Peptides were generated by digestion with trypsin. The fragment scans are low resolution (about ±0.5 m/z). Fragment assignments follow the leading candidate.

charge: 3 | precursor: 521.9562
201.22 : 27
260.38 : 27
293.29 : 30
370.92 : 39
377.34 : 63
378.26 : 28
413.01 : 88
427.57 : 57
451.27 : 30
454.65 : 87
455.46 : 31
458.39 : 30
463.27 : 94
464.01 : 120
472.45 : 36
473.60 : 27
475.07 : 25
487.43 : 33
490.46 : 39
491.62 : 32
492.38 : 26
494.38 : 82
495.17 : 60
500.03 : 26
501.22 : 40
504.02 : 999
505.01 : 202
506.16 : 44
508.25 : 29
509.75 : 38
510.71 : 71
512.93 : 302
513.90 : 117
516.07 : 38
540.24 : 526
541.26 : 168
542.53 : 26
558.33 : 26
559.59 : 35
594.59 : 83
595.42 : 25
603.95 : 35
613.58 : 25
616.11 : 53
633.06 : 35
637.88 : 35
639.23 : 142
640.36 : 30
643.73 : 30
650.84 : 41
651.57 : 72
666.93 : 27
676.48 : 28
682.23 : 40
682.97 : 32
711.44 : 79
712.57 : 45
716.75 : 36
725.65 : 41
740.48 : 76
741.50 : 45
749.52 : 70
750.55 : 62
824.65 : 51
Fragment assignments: 377.34 y3; 540.24 y4; 639.23 y5; 740.48 y6; 711.44 b7; 824.65 b8; 413.01 b8++; 463.27 b9++; 512.93 b10++; 594.59 b11++; 504.02 b10-H2O++; 454.65 b9-H2O++ or b9-NH3++; 541.26 y4 isotope; 640.36 y5 isotope; 712.57 b7 isotope; 741.50 y6 isotope
Peptide call: GMKVPVVITVYSDR
Confidence in the match: 98%
Formula: C70H118N18O20S; Calculated mass: 1562.8490 Da; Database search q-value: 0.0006; Precursor neutral mass: 1562.847 Da